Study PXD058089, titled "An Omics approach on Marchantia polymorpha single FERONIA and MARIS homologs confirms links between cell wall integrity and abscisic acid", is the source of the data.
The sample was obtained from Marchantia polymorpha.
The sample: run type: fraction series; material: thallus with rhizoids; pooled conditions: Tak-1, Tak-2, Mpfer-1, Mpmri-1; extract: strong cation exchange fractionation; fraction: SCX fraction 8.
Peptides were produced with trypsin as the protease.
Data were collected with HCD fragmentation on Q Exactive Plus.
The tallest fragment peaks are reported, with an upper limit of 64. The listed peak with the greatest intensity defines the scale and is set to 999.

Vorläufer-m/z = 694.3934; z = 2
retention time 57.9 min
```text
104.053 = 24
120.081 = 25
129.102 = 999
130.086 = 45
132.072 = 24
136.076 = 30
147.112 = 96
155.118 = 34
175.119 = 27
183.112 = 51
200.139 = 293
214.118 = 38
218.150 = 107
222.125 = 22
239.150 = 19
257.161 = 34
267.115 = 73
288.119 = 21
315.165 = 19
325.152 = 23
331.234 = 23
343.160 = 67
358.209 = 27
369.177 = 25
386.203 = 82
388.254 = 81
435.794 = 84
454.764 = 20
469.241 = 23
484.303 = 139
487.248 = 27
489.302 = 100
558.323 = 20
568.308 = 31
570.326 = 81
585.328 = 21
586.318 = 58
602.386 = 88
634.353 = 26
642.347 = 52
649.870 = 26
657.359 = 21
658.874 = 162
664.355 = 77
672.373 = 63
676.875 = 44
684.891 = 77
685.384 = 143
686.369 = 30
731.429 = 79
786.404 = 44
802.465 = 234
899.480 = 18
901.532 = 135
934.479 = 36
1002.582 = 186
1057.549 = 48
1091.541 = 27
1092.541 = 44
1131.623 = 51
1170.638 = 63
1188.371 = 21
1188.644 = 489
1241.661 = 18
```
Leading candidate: AKGETVAEITGLAK
Estimated confidence: 0.99
Molecular formula: C60H106N16O21
Calculated monoisotopic mass: 1386.7718 Da
Backbone bonds with an ion: 13 of 13
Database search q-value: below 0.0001
Observed mass: 1386.772 Da
Residues whose order the peaks leave open: none
Assigned peaks:
```text
104.053 = 24 unknown
120.081 = 25 unknown
129.102 = 999 y(1)-H2O
130.086 = 45 y(1)-NH3
132.072 = 24 unknown
136.076 = 30 unknown
147.112 = 96 y(1)
155.118 = 34 unknown
175.119 = 27 unknown
183.112 = 51 b(2)-NH3
200.139 = 293 b(2)
214.118 = 38 unknown
218.150 = 107 y(2)
222.125 = 22 unknown
239.150 = 19 b(3)-H2O
257.161 = 34 b(3)
267.115 = 73 unknown
288.119 = 21 int(GET)
315.165 = 19 int(KGE)
325.152 = 23 unknown
331.234 = 23 y(3)
343.160 = 67 unknown
358.209 = 27 a(4)
369.177 = 25 b(4)-NH3
386.203 = 82 b(4)
388.254 = 81 y(4)
435.794 = 84 unknown
454.764 = 20 unknown
469.241 = 23 b(5)-H2O
484.303 = 139 unknown
487.248 = 27 b(5)
489.302 = 100 y(5)
558.323 = 20 a(6)
568.308 = 31 b(6)-H2O
570.326 = 81 unknown
585.328 = 21 unknown
586.318 = 58 b(6)
602.386 = 88 y(6)
634.353 = 26 unknown
642.347 = 52 unknown
649.870 = 26 y(13)-H2O++
657.359 = 21 b(7)
658.874 = 162 y(13)++
664.355 = 77 unknown
672.373 = 63 unknown
676.875 = 44 unknown
684.891 = 77 unknown
685.384 = 143 p-H2O++
686.369 = 30 unknown
731.429 = 79 y(7)
786.404 = 44 b(8)
802.465 = 234 y(8)
899.480 = 18 b(9)
901.532 = 135 y(9)
934.479 = 36 unknown
1002.582 = 186 y(10)
1057.549 = 48 b(11)
1091.541 = 27 unknown
1092.541 = 44 unknown
1131.623 = 51 y(11)
1170.638 = 63 b(12)
1188.371 = 21 unknown
1188.644 = 489 y(12)
1241.661 = 18 b(13)
```